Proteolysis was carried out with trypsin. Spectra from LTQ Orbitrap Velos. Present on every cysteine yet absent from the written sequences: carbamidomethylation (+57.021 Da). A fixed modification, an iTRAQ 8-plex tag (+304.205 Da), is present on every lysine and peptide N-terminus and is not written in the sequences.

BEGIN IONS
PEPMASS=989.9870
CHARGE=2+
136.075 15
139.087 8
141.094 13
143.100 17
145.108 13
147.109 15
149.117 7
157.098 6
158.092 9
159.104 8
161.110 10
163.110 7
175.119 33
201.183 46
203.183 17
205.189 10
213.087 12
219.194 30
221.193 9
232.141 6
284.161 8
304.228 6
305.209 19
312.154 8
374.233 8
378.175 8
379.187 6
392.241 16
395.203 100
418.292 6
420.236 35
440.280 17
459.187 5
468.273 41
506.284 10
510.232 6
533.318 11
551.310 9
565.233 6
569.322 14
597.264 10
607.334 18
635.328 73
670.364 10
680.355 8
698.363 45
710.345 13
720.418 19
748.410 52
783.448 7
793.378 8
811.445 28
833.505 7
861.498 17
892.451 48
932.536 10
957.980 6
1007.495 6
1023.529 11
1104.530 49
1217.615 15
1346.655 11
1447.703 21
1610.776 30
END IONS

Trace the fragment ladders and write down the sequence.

Precursor neutral mass is 1977.959 Da (m/z 989.9870, charge state 2+).

y ions: C-terminus first, starting mass water plus a proton (19.018):
y1 175.119: +156.101 = R
y2 232.141: +57.022 = G
y3 395.203: +163.062 = Y
y4 510.232: +115.029 = D
y5 597.264: +87.032 = S
y6 710.345: +113.081 = L/I
Final y -> MH+: 1268.62 = a gap that this step does not resolve

b ladder, starting at 1.007 for a proton, read from the N-terminus:
b1 468.273: +467.266 = Y with the terminal +304.21
b2 569.322: +101.049 = T
b3 698.363: +129.041 = E
b4 811.445: +113.082 = L/I
b6 1023.529: +212.084 = a gap that fits D + P (order open)

From b 1023.529, y 710.345 and the neutral mass: 246.10 = a gap that fits M(+15.99) + V (order open)

From these steps alone: YTEL[212.084][246.10]LSDYGR. Leu and Ile weigh the same, so both are written L.

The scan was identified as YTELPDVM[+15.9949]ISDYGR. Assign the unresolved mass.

- PD: calculated 212.080, observed 212.084
- VM[+15.9949]: calculated 246.104, observed 246.10
The whole peptide comes to 1977.966 Da, against 1977.959 measured.

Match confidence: 99%
Annotated peaks: imm(Y) at 136.075 | y1-NH3+ at 158.092 | y1+ at 175.119 | y2+ at 232.141 | internal-PDV at 312.154 | y3-NH3+ at 378.175 | y3+ at 395.203 | a1+ at 440.280 | internal-PDVM[+15.9949] at 459.187 | b1+ at 468.273 | y4+ at 510.232 | b2-H2O+ at 551.310 | b2+ at 569.322 | y5+ at 597.264 | a3+ at 670.364 | b3-H2O+ at 680.355 | b3+ at 698.363 | y6+ at 710.345 | y7-CH4SO+ at 793.378 | b4+ at 811.445 | y8-CH4SO+ at 892.451 | b6+ at 1023.529 | y10-CH4SO+ at 1104.530 | y11-CH4SO+ at 1217.615 | y12-CH4SO+ at 1346.655 | y13-CH4SO+ at 1447.703